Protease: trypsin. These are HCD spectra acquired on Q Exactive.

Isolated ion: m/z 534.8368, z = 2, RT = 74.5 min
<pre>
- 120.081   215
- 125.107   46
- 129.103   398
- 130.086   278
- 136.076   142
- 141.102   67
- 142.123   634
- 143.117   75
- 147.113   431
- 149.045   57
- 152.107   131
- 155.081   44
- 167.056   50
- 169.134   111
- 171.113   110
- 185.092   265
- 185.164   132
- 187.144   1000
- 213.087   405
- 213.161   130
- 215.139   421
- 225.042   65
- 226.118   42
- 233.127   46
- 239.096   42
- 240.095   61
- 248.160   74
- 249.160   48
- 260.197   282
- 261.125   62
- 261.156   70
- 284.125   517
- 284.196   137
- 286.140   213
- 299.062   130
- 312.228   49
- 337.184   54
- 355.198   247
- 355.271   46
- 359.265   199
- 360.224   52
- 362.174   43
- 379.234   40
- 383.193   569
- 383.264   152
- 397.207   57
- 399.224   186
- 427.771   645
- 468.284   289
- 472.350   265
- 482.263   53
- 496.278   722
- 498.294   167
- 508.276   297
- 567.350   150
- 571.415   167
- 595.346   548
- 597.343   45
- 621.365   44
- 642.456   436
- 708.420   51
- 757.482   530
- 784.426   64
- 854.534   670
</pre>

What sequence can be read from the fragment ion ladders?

Precursor m/z 534.8368, charge 2+, neutral mass 1067.659 Da.

With water plus a proton (19.018) as the starting point, the y ladder from the C-terminus reads:
y1 147.113: +128.095 = K
y2 260.197: +113.084 = L/I
y3 359.265: +99.068 = V
y4 472.350: +113.085 = L/I
y5 571.415: +99.065 = V
y6 642.456: +71.041 = A
y7 757.482: +115.026 = D
y8 854.534: +97.052 = P
Subtracting the last y ion from MH+: 214.13 = a gap consistent with L/I + T

Reading, N- to C-terminus: [gap 214.13]PDAVLVLK (unresolved stretches are given as masses). Mass does not tell L from I, so L stands for either.

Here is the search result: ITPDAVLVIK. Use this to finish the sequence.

IT weighs 214.132, for the gap of 214.13.
Calculated mass 1067.659 Da; observed 1067.659 Da.

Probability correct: 99%
Peak annotations: y1-18 = 129.103; y1-17 = 130.086; y1 = 147.113; a2 = 187.144; b2 = 215.139; y2 = 260.197; internal PDA = 284.125; a3 = 284.196; internal DAV = 286.140; internal VLV = 312.228; y3 = 359.265; internal PDAV = 383.193; internal AVLV = 383.264; internal DAVL = 399.224; y8^2+ = 427.771; y4 = 472.350; internal PDAVL = 496.278; y5 = 571.415; internal PDAVLV = 595.346; y6 = 642.456; y7 = 757.482; y8 = 854.534